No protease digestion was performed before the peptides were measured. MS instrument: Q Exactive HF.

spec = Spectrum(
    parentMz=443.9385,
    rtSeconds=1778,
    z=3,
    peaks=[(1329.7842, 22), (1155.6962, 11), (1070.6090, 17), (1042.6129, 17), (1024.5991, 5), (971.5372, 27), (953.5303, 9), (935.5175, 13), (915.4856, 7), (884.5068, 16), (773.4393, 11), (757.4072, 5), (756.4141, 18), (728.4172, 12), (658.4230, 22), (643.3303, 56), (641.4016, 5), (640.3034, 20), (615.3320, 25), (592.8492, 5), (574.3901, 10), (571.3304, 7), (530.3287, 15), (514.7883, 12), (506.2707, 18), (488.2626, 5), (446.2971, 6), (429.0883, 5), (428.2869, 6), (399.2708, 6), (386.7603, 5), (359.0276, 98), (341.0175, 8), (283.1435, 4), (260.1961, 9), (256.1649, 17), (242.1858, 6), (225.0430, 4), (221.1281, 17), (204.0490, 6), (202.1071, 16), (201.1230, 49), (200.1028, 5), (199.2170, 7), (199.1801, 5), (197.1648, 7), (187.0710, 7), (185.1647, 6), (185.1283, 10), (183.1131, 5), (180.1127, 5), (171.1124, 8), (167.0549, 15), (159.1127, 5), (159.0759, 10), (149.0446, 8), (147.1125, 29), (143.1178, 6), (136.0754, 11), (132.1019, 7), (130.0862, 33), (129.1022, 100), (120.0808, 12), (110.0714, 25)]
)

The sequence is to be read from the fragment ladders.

The precursor is at m/z 443.9385, its charge is 3+, and its neutral mass is 1328.794 Da.

y ladder, starting at 19.018 for water plus a proton, read from the C-terminus:
y1 147.1125: +128.0947 = K
y2 260.1961: +113.0836 = L/I
y4 446.2971: +186.1010 = a gap (could be S + V, in either order)
y5 574.3901: +128.0930 = K
What is left from the last y ion to MH+: 755.41 = a stretch that the mass alone does not identify

b ions read from the N-terminal end; the starting point is a proton (1.007):
b? 506.2707: +505.2634 = a stretch that the mass alone does not identify
b? 643.3303: +137.0596 = H
b? 756.4141: +113.0838 = L/I
b? 884.5068: +128.0927 = K
b? 971.5372: +87.0304 = S
b? 1070.6090: +99.0718 = V
Step from the final b ion to the whole peptide (MH+ - H2O): 241.18 = a gap (could be K + L/I, in either order)

Sequence with mass gaps: [505.2634 Da]HLKSVLK. Mass does not tell L from I, so L stands for either.

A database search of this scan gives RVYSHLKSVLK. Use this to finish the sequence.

Gap 505.2634 -> RVYS (505.265)
Total: 1328.793 Da calculated, 1328.794 Da from the precursor.

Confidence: almost certain, 99%
Ions assigned:
m/z 129.10: y1-H2O
m/z 643.33: b5
m/z 130.09: y1-NH3
m/z 147.11: y1
m/z 971.54: b8
m/z 615.33: a5
m/z 110.07: H immonium
m/z 506.27: b4
m/z 756.41: b6
m/z 1070.61: b9
m/z 1042.61: a9
m/z 884.51: b7
m/z 728.42: a6
m/z 120.08: b2-NH3++
m/z 136.08: Y immonium
m/z 1155.70: y10-H2O
m/z 574.39: y5
m/z 953.53: b8-H2O
m/z 260.20: y2
m/z 242.19: y2-H2O
m/z 428.29: y4-H2O
m/z 446.30: y4
m/z 488.26: b4-H2O